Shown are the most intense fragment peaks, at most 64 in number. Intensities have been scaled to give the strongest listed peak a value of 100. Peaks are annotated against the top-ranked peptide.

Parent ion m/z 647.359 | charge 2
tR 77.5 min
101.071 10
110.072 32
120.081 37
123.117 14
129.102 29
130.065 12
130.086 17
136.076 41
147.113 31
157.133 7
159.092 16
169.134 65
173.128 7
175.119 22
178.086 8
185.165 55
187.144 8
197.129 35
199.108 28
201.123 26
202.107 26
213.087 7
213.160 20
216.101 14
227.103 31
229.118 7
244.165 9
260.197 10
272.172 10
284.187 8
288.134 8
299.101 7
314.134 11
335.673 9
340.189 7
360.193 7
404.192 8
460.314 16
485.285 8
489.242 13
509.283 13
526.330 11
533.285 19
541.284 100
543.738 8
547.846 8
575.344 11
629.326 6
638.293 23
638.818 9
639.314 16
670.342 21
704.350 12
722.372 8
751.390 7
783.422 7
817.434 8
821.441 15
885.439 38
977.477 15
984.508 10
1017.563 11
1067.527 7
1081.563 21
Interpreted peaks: 541.284: y9^2+, 185.165: a2, 136.076: Imm-Y, 885.439: y7, 147.113: y1, 129.102: y1-H2O, 1081.563: y9, 213.160: b2, 130.086: y1-NH3, 460.314: y4, 821.441: y7-CH4SO, 509.283: y9-CH4SO^2+, 575.344: y5, 1017.563: y9-CH4SO, 984.508: y8, 260.197: y2, 722.372: y6, 360.193: int(PVY)
Putative peptide: VLPVYM(+15.99)N(+0.98)SLLK, probability 99%
Molecular formula: C60H100N12O17S | Share of listed intensity explained: 40% | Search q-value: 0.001 | Protein's organism: Mus musculus | Precursor neutral mass: 1292.703 Da

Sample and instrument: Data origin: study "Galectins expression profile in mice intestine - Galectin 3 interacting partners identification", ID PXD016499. Sampled organism(s): Mus musculus. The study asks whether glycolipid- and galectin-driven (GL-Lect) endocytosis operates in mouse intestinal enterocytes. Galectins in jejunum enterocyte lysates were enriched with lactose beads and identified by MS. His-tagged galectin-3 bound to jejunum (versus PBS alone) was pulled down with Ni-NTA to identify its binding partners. Sample details: strain: C57BL/6; material: jejunum enterocytes. The protease here was trypsin. MS/MS fragmentation: HCD.